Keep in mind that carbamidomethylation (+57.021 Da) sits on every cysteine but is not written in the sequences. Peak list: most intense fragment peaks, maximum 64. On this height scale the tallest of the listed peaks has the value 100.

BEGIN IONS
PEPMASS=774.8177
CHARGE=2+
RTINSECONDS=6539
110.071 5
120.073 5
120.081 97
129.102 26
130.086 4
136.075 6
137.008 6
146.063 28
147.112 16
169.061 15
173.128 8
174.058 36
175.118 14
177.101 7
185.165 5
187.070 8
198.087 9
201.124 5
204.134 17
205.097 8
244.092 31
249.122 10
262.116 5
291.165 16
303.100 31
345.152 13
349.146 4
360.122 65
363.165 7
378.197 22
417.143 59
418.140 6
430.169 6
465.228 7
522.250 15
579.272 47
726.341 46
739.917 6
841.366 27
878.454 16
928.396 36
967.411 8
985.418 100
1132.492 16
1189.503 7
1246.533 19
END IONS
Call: (+42.01)-MEGGFGSDFGGSSSGK (prob. 99%)
Elemental formula: C64H93N17O26S
Precursor error: +0.7 ppm
Share of listed intensity explained: 86%
Matched peaks:
985.418,y11
120.081,F immonium
360.122,b3
417.143,b4
579.272,y7
726.341,y8
928.396,y10
174.058,b1
244.092,int. EGG
303.100,b2
146.063,a1
841.366,y9
129.102,y1-H2O
378.197,y4
1246.533,y14
204.134,y2
291.165,y3
1132.492,y12
147.112,y1
169.061,int. EG-H2O
522.250,y6
187.070,int. EG
205.097,int. GF
967.411,y11-H2O
465.228,y5
177.101,int. GF-CO
1189.503,y13
262.116,int. GGF
130.086,y1-NH3

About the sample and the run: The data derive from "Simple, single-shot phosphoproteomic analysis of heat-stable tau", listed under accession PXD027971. Species in the dataset: Macaca mulatta and Rattus norvegicus. The sample: material: dorsolateral prefrontal cortex; time: 19.5 years of age; age group: aged, low tau phosphorylation; extract: heat-stable fraction, total lysate (unenriched). Protease for the digest: trypsin. Measurements were performed with Q Exactive as the instrument.